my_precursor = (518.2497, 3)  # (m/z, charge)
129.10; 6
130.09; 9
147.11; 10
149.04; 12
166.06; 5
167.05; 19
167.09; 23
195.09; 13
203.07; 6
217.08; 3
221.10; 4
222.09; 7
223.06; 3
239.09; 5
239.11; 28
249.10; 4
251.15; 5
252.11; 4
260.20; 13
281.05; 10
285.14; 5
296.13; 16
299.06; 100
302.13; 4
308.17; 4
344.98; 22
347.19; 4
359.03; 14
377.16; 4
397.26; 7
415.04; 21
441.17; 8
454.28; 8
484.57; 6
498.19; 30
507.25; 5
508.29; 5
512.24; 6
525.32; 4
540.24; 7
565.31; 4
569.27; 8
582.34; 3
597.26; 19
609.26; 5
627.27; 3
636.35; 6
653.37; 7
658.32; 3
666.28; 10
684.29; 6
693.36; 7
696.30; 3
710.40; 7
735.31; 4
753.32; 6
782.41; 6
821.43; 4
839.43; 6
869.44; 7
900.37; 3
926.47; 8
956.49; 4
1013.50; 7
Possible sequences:
1) THSDVSSEQQH[Carbamidomethyl]LK (toss-up, 55%)
2) THSDVSSE[Carbamidomethyl]QQHLK (long shot, 15%)
Measured neutral mass: 1551.727 Da
Fragment matches (top candidate):
  129.10 y1-H2O
  130.09 y1-NH3
  147.11 y1
  221.10 b2-H2O
  239.11 b2
  260.20 y2
  302.13 internal SDV
  347.19 y5-NH3++
  441.17 b4
  454.28 y3
  484.57 y12+++
  507.25 y8++
  512.24 p-H2O+++
  540.24 b5
  565.31 y4-NH3
  582.34 y4
  609.26 b6-H2O
  627.27 b6
  693.36 y5-NH3
  696.30 b7-H2O
  710.40 y5
  821.43 y6-H2O
  839.43 y6
  926.47 y7
  1013.50 y8

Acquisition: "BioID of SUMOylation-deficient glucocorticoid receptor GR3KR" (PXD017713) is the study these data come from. The sample was obtained from Homo sapiens. The sample: strain: Flp-In 293 T-REx; material: cells; genotype: BirA*-GR3KR SUMOylation-deficient glucocorticoid receptor (K277,293,703R), tetracycline-inducible; treatment: vehicle (ethanol); time: 6 h; extract: Strep-Tactin biotin pull-down. Protease used: trypsin. Fragmentation: HCD; instrument: LTQ Orbitrap Elite.